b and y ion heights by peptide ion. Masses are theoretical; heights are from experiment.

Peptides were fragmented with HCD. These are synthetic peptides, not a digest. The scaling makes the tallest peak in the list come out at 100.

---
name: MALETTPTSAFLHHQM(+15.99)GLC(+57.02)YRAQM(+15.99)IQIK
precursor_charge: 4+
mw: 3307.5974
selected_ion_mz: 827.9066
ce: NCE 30
productMz: [147.113, 203.085, 260.197, 316.169, 445.212, 546.259, 647.307, 744.360, 822.407, 886.436, 888.107, 921.789, 954.966, 955.472, 998.486, 1023.495, 1331.656]
intensity: [16, 73, 13, 43, 17, 6, 6, 6, 32, 9, 100, 31, 11, 45, 23, 15, 9]
label: ["y1", "b2", "y2", "b3", "b4", "b5", "b6", "b7", "y13++", "y14++", "y22+++", "y23+++", "y15++", "y24+++", "y25+++", "y16++", "y22++"]

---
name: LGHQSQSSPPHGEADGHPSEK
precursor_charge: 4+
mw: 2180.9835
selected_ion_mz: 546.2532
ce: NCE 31
productMz: [147.113, 171.113, 230.624, 276.155, 299.153, 308.172, 326.164, 327.664, 363.187, 369.680, 388.507, 405.195, 413.196, 420.696, 420.858, 436.230, 453.209, 460.240, 482.220, 511.231, 513.728, 523.262, 574.924, 578.778, 582.257, 597.299, 630.784, 651.321, 654.321, 671.300, 679.300, 679.310, 690.307, 722.826, 738.353, 764.842, 766.342, 769.348, 793.353, 825.385, 861.883, 922.438, 1026.449]
intensity: [17, 14, 17, 6, 5, 28, 4, 51, 10, 5, 5, 4, 3, 3, 5, 14, 73, 100, 8, 3, 14, 8, 12, 7, 37, 12, 33, 14, 9, 10, 85, 85, 21, 13, 6, 20, 27, 5, 22, 20, 4, 4, 9]
label: ["y1", "b2", "y4++", "y2", "y5++", "b3", "b6++", "y6++", "y3", "b7++", "y11+++", "b12+++", "b8++", "y8++", "y12+++", "b4", "y13+++", "y4", "y14+++", "y15+++", "y10++", "b5", "b17+++", "b11++", "y11++", "y5", "y12++", "b6", "y6", "y19+++", "b20+++", "y13++", "y20+++", "y14++", "b7", "b15++", "y15++", "y7", "b16++", "b8", "b17++", "b9", "y10"]

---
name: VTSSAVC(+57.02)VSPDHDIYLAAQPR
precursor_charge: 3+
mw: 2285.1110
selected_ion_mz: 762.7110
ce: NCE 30
productMz: [175.119, 201.123, 272.172, 400.230, 446.225, 471.267, 542.305, 592.315, 655.389, 698.354, 741.870, 818.452, 871.420, 872.914, 920.954, 931.536, 956.473, 1046.563, 1395.702, 1482.734]
intensity: [14, 100, 38, 26, 21, 24, 41, 12, 25, 22, 28, 48, 11, 66, 12, 17, 9, 12, 17, 9]
label: ["y1", "b2", "y2", "y3", "b5", "y4", "y5", "y10++", "y6", "y12++", "y13++", "y7", "y15++", "b16++", "y16++", "y8", "y17++", "y9", "y12", "y13"]

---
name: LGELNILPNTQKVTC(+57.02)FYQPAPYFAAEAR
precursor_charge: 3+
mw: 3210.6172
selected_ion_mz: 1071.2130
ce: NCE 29
productMz: [175.119, 300.155, 413.239, 414.206, 462.732, 527.282, 640.366, 664.341, 753.451, 924.457, 995.495, 1092.547, 1220.606, 1230.094, 1286.636]
intensity: [27, 20, 8, 10, 12, 13, 18, 8, 14, 39, 12, 100, 17, 23, 13]
label: ["y1", "b3", "b4", "y7++", "y8++", "b5", "b6", "y6", "b7", "y8", "y9", "y10", "y11", "y21++", "y22++"]

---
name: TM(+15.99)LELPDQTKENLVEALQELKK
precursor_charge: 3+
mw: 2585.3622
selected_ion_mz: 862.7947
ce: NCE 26
productMz: [147.113, 249.090, 275.208, 362.174, 388.292, 415.261, 479.782, 491.217, 517.334, 529.316, 585.858, 587.295, 604.301, 642.880, 645.393, 651.816, 701.354, 707.401, 708.837, 758.477, 765.379, 771.448, 814.914, 821.972, 829.514, 879.435, 886.002, 914.953, 943.515, 958.557, 971.496, 992.042, 1035.525, 1045.487, 1048.583, 1057.625, 1100.046, 1113.105, 1156.588, 1169.647, 1284.752, 1413.795, 1416.667, 1529.752, 1642.937]
intensity: [3, 41, 3, 18, 2, 1, 2, 29, 2, 2, 1, 2, 18, 1, 3, 1, 1, 1, 4, 4, 5, 2, 1, 2, 6, 2, 5, 1, 3, 16, 1, 100, 1, 1, 30, 9, 1, 20, 1, 41, 2, 2, 1, 1, 1]
label: ["y1", "b2", "y2", "b3", "y3", "y7++", "y8++", "b4", "y4", "y9++", "y10++", "b10++", "b5", "y11++", "y5", "b11++", "b6", "y12++", "b12++", "y6", "b13++", "y13++", "b14++", "y14++", "y7", "b15++", "y15++", "b16++", "y16++", "y8", "b17++", "y17++", "b18++", "b9", "y18++", "y9", "b19++", "y19++", "b20++", "y20++", "y11", "y12", "b12", "b13", "y14"]

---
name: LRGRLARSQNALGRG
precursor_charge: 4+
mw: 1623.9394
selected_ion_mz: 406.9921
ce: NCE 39
productMz: [232.140, 242.161, 270.192, 275.184, 289.162, 334.222, 384.895, 402.246, 408.574, 452.592, 455.788, 473.283, 515.281, 519.818, 571.823, 587.326]
intensity: [11, 15, 6, 15, 100, 8, 15, 70, 9, 11, 46, 27, 11, 9, 20, 15]
label: ["y2", "b4++", "b2", "b7+++", "y3", "b6++", "b10+++", "y4", "b11+++", "y13+++", "b8++", "y5", "y10++", "b9++", "y11++", "y6"]

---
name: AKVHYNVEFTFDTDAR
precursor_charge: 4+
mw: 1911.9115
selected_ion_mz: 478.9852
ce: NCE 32
productMz: [175.119, 200.139, 231.619, 246.156, 289.132, 299.208, 357.190, 361.183, 362.667, 397.205, 406.724, 436.267, 462.231, 471.246, 544.780, 577.258, 595.304, 599.330, 713.373, 724.326, 726.351, 812.441, 941.484, 972.442, 1088.552, 1189.600]
intensity: [15, 4, 5, 100, 1, 2, 4, 34, 2, 2, 12, 7, 55, 38, 25, 90, 16, 4, 6, 21, 2, 10, 20, 1, 7, 1]
label: ["y1", "b2", "y4++", "y2", "y5++", "b3", "b6++", "y3", "y6++", "b10+++", "b7++", "b4", "y4", "b8++", "b9++", "y5", "b10++", "b5", "b6", "y6", "b12++", "b7", "b8", "y8", "b9", "b10"]

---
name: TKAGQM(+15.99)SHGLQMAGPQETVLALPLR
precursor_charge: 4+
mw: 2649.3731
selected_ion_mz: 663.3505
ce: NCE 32
productMz: [175.119, 230.150, 288.203, 301.187, 341.734, 385.256, 453.217, 457.711, 498.340, 514.253, 547.261, 569.377, 578.282, 590.275, 623.958, 643.803, 679.321, 682.461, 707.832, 756.358, 781.529, 788.400, 820.388, 882.577, 884.909, 935.433, 1011.620, 1027.499, 1041.509, 1357.635, 1414.657]
intensity: [25, 5, 2, 2, 2, 30, 2, 2, 32, 3, 4, 65, 18, 8, 4, 12, 32, 100, 59, 6, 12, 4, 25, 9, 11, 8, 5, 2, 2, 3, 2]
label: ["y1", "b2", "y2", "b3", "y6++", "y3", "b13+++", "b9++", "y4", "b10++", "b16+++", "y5", "b11++", "b17+++", "b18+++", "b12++", "b13++", "y6", "b14++", "b15++", "y7", "b23+++", "b16++", "y8", "b17++", "b18++", "y9", "b10", "b20++", "b13", "b14"]

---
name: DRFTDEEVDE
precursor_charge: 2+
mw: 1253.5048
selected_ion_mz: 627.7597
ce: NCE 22
productMz: [148.060, 263.087, 272.135, 318.143, 362.156, 382.664, 419.204, 447.185, 491.198, 496.720, 520.251, 554.233, 620.241, 635.278, 735.268, 764.321, 893.364, 983.384, 992.432, 1107.459]
intensity: [29, 100, 2, 1, 9, 1, 1, 9, 2, 6, 3, 5, 1, 4, 1, 7, 31, 1, 45, 14]
label: ["y1", "y2", "b2", "b5++", "y3", "b6++", "b3", "b7++", "y4", "b8++", "b4", "b9++", "y5", "b5", "y6", "b6", "b7", "y8", "b8", "b9"]

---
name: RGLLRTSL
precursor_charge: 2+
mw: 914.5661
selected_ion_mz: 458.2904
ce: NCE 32
productMz: [132.102, 214.130, 219.134, 298.703, 320.182, 327.214, 349.227, 380.240, 392.743, 440.298, 476.283, 589.367, 702.451, 759.472]
intensity: [57, 6, 74, 94, 10, 49, 30, 13, 81, 70, 29, 41, 27, 100]
label: ["y1", "b2", "y2", "b5++", "y3", "b3", "b6++", "y7++", "b7++", "b4", "y4", "y5", "y6", "y7"]

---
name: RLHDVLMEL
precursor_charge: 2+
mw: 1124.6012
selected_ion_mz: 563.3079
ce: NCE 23
productMz: [132.102, 261.145, 311.177, 367.719, 392.185, 433.239, 497.761, 505.269, 522.278, 621.347, 734.431, 865.471]
intensity: [17, 13, 6, 31, 13, 18, 100, 5, 6, 14, 36, 50]
label: ["y1", "y2", "b5++", "b6++", "y3", "b7++", "b8++", "y4", "b4", "b5", "b6", "b7"]

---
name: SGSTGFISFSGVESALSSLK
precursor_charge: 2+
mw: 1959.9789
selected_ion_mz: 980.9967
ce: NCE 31
productMz: [145.061, 147.113, 232.093, 260.197, 333.140, 347.229, 390.162, 434.261, 537.230, 547.345, 618.382, 650.314, 705.414, 737.346, 834.457, 933.525, 990.547, 1077.579, 1224.647, 1311.679, 1424.763, 1571.832, 1628.853]
intensity: [3, 8, 3, 7, 3, 16, 8, 23, 27, 15, 7, 13, 14, 4, 19, 7, 33, 47, 35, 100, 34, 8, 6]
label: ["b2", "y1", "b3", "y2", "b4", "y3", "b5", "y4", "b6", "y5", "y6", "b7", "y7", "b8", "y8", "y9", "y10", "y11", "y12", "y13", "y14", "y15", "y16"]

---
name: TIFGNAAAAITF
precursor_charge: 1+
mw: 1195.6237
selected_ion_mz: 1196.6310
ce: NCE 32
productMz: [215.139, 267.134, 533.272, 604.309, 675.346, 746.383, 817.420, 930.504]
intensity: [52, 35, 23, 100, 56, 59, 90, 18]
label: ["b2", "y2", "b5", "b6", "b7", "b8", "b9", "b10"]